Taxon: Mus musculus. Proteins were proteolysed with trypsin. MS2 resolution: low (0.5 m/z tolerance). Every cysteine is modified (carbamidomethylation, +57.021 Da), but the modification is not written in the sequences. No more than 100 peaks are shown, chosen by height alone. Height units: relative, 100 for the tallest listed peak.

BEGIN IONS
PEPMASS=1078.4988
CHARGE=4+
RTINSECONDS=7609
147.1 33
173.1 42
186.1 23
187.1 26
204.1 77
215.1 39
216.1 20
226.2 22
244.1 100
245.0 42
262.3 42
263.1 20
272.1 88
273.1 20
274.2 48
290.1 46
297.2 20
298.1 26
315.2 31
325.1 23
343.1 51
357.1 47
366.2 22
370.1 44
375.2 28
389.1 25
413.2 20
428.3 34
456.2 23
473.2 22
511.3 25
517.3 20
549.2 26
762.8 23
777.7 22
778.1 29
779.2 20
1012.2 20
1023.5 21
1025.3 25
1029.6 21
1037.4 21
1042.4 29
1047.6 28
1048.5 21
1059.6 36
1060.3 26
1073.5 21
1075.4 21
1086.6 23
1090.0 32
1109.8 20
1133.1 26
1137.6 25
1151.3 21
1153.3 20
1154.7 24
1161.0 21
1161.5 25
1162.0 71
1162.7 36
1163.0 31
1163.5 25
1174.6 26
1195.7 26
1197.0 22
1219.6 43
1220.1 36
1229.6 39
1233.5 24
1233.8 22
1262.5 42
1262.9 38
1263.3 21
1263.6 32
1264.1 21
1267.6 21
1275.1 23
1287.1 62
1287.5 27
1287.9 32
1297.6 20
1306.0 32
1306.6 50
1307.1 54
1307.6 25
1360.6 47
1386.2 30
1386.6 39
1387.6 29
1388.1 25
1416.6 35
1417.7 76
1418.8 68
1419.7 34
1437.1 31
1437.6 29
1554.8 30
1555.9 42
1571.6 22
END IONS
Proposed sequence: VDGALCLDKSLGPNTCSSNGSSLYFIHGPN[+0.9840]LYCYSSIDK
Match probability: 90%
Monoisotopic mass: 4309.9606 Da
Matched intensity: 30%
Protein match: Hemopexin (Hpx, Q91X72)
Observed mass: 4309.966 Da
Labelled peaks:
147.1	y1
187.1	a2
215.1	b2
244.1	a3
262.3	y2
272.1	b3
325.1	b4-H2O
343.1	b4
375.2	y3
456.2	b5
549.2	y5
1042.4	b10-NH3
1059.6	b10
1133.1	y19^2
1162.0	y20^2
1229.6	b12
1262.5	y22^2
1306.0	y23^2
1360.6	y11
1417.7	y12
1418.8	y12 13C
1554.8	y13